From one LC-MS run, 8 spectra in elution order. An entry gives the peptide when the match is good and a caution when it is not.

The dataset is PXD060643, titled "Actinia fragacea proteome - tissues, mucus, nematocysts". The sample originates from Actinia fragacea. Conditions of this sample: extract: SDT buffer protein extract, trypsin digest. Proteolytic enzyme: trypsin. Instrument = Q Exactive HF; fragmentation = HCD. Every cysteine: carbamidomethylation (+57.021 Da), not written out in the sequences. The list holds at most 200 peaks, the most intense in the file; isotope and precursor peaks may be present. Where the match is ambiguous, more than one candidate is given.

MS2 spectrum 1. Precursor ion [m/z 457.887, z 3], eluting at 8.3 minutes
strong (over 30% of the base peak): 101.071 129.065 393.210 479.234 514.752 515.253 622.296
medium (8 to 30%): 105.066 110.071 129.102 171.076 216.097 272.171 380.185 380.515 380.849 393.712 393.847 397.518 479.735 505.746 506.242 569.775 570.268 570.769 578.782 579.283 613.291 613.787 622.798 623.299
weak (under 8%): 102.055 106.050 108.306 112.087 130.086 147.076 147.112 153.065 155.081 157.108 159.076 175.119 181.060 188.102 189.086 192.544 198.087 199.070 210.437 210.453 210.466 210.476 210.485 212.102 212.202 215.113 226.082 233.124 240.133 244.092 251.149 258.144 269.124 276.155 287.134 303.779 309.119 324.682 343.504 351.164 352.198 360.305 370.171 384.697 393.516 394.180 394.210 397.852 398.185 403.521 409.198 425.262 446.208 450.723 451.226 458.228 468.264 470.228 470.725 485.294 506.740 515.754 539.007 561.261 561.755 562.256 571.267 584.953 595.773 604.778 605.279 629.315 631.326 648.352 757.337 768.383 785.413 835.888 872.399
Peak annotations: none
Putative peptide: unknown

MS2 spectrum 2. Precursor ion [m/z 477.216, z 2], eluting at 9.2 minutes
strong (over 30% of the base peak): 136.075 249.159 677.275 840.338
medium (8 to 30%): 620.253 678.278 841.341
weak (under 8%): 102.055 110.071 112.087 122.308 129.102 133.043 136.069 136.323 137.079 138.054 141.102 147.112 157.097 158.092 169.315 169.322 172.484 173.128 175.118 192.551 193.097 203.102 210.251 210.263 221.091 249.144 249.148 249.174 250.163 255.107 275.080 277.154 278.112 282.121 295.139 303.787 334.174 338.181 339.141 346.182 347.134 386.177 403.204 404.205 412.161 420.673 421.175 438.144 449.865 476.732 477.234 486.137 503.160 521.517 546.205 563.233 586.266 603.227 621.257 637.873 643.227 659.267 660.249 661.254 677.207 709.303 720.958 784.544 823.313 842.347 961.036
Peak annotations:
175.12	y1+ +R
346.18	y3+ +GN
403.20	y4+ +G
563.23	y5+ +C
282.12	y5++
620.25	y6+ +G
677.28	y7+ +G
339.14	y7++
840.34	y8+ +Y
420.67	y8++
277.15	b2+ +IY
334.17	b3+ +G
158.09	y1-NH3+
386.18	y4-NH3+
546.21	y5-NH3+
603.23	y6-NH3+
660.25	y7-NH3+
823.31	y8-NH3+
412.16	y8-NH3++
249.16	a2+
193.10	int. YG-CO
221.09	int. YG
275.08	int. GGC
278.11	int. YGG
438.14	int. YGGC
112.09	immonium R-NH3
133.04	immonium C(cam)
136.08	immonium Y
137.08	immonium Y iso1
250.16	a2+ iso1
404.21	y4+ iso1
421.18	y8++ iso1
621.26	y6+ iso1
661.25	y7-NH3+ iso1
678.28	y7+ iso1
841.34	y8+ iso1
842.35	y8+ iso2
Putative peptide: IYGGCGGNR [very strong]
Share of listed intensity explained: 88%
Bonds covered: 7 of 8
From protein: Actinia tenebrosa protease inhibitors (A0A6P8HC43)
Residues whose order the peaks leave open: G7-N8

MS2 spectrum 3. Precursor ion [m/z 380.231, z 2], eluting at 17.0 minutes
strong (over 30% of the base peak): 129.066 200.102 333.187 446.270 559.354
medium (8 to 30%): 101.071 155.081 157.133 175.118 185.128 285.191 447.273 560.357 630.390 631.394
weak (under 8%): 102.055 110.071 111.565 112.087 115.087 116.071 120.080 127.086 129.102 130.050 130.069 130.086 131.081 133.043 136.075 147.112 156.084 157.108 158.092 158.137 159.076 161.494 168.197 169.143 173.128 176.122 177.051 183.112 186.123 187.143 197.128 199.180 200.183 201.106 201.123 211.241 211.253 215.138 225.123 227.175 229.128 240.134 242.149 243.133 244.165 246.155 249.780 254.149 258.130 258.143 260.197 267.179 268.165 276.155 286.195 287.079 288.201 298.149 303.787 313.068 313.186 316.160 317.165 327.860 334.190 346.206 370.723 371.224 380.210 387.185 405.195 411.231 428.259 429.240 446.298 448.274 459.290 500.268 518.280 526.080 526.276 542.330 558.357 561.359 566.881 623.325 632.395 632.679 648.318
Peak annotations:
175.12	y1+ +R
246.16	y2+ +A
333.19	y3+ +S
446.27	y4+ +I
559.35	y5+ +I
630.39	y6+ +A
129.07	b2+ +GA
200.10	b3+ +A
313.19	b4+ +I
157.11	y1-H2O+
158.09	y1-NH3+
229.13	y2-NH3+
316.16	y3-NH3+
428.26	y4-H2O+
429.24	y4-NH3+
542.33	y5-NH3+
101.07	a2+
285.19	a4+
370.72	p-H2O++
131.08	int. SA-CO
157.13	int. AI-CO
159.08	int. SA
173.13	int. IS-CO
183.11	int. IS-H2O
185.13	int. AI
199.18	int. II-CO
201.12	int. IS
227.18	int. II
112.09	immonium R-NH3
130.07	b2+ iso1
158.14	int. AI-CO iso1
176.12	y1+ iso1
200.18	int. II-CO iso1
201.11	b3+ iso1
286.20	a4+ iso1
317.17	y3-NH3+ iso1
334.19	y3+ iso1
371.22	p-H2O++ iso1
447.27	y4+ iso1
448.27	y4+ iso2
560.36	y5+ iso1
561.36	y5+ iso2
631.39	y6+ iso1
632.40	y6+ iso2
Putative peptide: GAAIISAR via the M+1 peak [very strong]
Share of listed intensity explained: 77%
Bonds covered: 6 of 7
From protein: Malate dehydrogenase (LOC116288374, A0A6P8HEL0)
Protein positions: 231-238
Residues whose order the peaks leave open: G1-A2

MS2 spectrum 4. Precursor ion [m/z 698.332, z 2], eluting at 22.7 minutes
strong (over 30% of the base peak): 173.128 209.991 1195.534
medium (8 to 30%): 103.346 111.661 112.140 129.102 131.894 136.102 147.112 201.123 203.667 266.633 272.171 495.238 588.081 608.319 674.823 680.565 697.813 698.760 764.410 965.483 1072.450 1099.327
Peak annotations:
147.11	y1+ +K
495.24	y5+
608.32	y6+ +I
764.41	y8+ +GV
965.48	y10+ +NS
1195.53	y12+ +DD
201.12	b2+ +SI
129.10	y1-H2O+
173.13	a2+
Putative peptide: SIDDNSGVISSSSK [strong]
Share of listed intensity explained: 52%
Bonds covered: 6 of 13
From protein: Protocadherin-like protein (LOC116305706, A0A6P8J133)
Protein positions: 928-941
Residues whose order the peaks leave open: S1-I2, N5-S6, G7-V8

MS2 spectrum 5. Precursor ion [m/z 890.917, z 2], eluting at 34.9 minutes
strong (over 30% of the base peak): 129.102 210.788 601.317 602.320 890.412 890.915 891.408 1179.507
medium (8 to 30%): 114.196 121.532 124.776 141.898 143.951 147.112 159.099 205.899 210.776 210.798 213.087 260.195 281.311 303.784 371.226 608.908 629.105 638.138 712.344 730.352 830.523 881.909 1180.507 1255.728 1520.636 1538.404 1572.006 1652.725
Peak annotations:
147.11	y1+ +K
260.20	y2+ +L
601.32	y5+ +PDE
730.35	y6+ +E
1179.51	b11+
1520.64	b14+ +PDE
129.10	y1-H2O+
371.23	y3-H2O+
712.34	y6-H2O+
881.91	p-NH3++
890.41	p++
602.32	y5+ iso1
890.92	p++ iso1
1180.51	b11+ iso1
Putative peptide: KFDEDGSGTIEPDELK via the M+1 peak [strong]
Share of listed intensity explained: 55%
Bonds covered: 4 of 15
From protein: Calcium-binding protein LPS1-alpha-like (LOC116299632, A0A6P8IDD9)
Protein positions: 394-409
Residues whose order the peaks leave open: K1-I10, P12-E14

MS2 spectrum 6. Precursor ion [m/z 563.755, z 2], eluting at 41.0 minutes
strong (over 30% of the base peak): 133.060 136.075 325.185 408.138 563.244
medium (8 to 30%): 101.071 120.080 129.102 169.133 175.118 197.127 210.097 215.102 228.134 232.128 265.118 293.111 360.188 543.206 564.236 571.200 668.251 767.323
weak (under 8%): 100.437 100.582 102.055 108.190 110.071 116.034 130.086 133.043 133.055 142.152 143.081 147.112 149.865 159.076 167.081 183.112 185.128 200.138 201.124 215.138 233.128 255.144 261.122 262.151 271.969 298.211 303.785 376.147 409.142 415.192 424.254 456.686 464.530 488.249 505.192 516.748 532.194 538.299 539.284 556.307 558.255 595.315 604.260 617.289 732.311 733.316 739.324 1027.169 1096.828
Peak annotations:
133.06	y1+ +N
232.13	y2+ +V
360.19	y3+ +Q
556.31	y5+ +PV
293.11	b2+ +YE
408.14	b3+ +D
571.20	b4+ +Y
668.25	b5+ +P
767.32	b6+ +V
116.03	y1-NH3+
215.10	y2-NH3+
539.28	y5-NH3+
265.12	a2+
543.21	a4+
739.32	a6+
169.13	int. PV-CO
197.13	int. PV
200.14	int. VQ-CO
228.13	int. VQ
233.13	int. YP-CO
261.12	int. YP
325.19	int. PVQ
376.15	int. DYP
424.25	int. PVQV
488.25	int. YPVQ
505.19	int. EDYP
101.07	immonium Q
102.06	immonium E
136.08	immonium Y
409.14	b3+ iso1
Putative peptide: YEDYPVQVN [very strong]
Share of listed intensity explained: 64%
Bonds covered: 7 of 8
From protein: ZP domain-containing protein-like (LOC116286477, A0A6P8H8V9)
Protein positions: 189-197
Residues whose order the peaks leave open: Y1-E2

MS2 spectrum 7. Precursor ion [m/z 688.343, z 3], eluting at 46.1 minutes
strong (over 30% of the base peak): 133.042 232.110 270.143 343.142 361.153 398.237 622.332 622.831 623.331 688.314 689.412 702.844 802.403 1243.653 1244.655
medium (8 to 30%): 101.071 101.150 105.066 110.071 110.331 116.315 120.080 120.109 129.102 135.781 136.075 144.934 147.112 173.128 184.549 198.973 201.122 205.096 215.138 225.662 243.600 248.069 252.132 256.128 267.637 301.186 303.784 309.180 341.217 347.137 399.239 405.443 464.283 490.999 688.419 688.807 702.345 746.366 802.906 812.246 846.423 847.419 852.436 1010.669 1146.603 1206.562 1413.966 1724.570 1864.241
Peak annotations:
147.11	y1+ +K
301.19	y3+ +PG
398.24	y4+ +P
1146.60	y10+
1243.65	y11+ +P
622.33	y11++
702.35	y12++ +C
802.40	y14++ +SL
201.12	b2+ +IS
361.15	b3+ +C
129.10	y1-H2O+
343.14	b3-H2O+
173.13	a2+
252.13	int. PPG
347.14	int. SCV
101.07	immonium Q
110.07	immonium H
133.04	immonium C(cam)
399.24	y4+ iso1
622.83	y11++ iso1
623.33	y11++ iso2
802.91	y14++ iso1
1244.66	y11+ iso1
Putative peptide: ISCVSLCPPHQILCPPGK [very strong]
Share of listed intensity explained: 51%
Bonds covered: 9 of 17
From protein: Cysteine-rich motor neuron 1 protein-like (LOC116286641, A0A6P8GZY7)
Protein positions: 135-152
Residues whose order the peaks leave open: I1-S2, S5-L6, P9-C14, P16-G17

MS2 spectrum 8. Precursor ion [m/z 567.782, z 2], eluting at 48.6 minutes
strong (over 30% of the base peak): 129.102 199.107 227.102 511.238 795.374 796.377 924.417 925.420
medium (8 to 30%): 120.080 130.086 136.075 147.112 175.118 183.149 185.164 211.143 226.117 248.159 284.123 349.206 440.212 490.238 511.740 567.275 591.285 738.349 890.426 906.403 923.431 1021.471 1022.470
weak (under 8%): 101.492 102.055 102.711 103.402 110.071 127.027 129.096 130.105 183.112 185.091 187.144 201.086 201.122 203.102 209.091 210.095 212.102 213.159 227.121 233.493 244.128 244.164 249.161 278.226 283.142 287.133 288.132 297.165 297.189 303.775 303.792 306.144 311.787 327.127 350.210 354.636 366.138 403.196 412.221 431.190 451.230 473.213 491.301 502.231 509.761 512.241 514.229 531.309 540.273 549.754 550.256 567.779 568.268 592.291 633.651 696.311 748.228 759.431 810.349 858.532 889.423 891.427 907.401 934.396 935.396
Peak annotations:
175.12	y1+ +R
490.24	y3+ +WE
591.29	y4+ +T
738.35	y5+ +F
795.37	y6+ +G
924.42	y7+ +E
1021.47	y8+ +P
511.24	y8++
211.14	b2+ +LP
287.13	y2-NH3+
473.21	y3-NH3+
906.40	y7-H2O+
502.23	y8-H2O++
183.15	a2+
567.78	p++
199.11	int. PE-CO
209.09	int. PE-H2O
227.10	int. PE
284.12	int. PEG
288.13	int. TW
306.14	int. GFT
431.19	int. PEGF
102.06	immonium E
120.08	immonium F
511.74	y8++ iso1
512.24	y8++ iso2
592.29	y4+ iso1
796.38	y6+ iso1
907.40	y7-H2O+ iso1
925.42	y7+ iso1
1022.47	y8+ iso1
Putative peptide: LPEGFTWER [very strong]
Share of listed intensity explained: 62%
Bonds covered: 7 of 8
Residues whose order the peaks leave open: W7-E8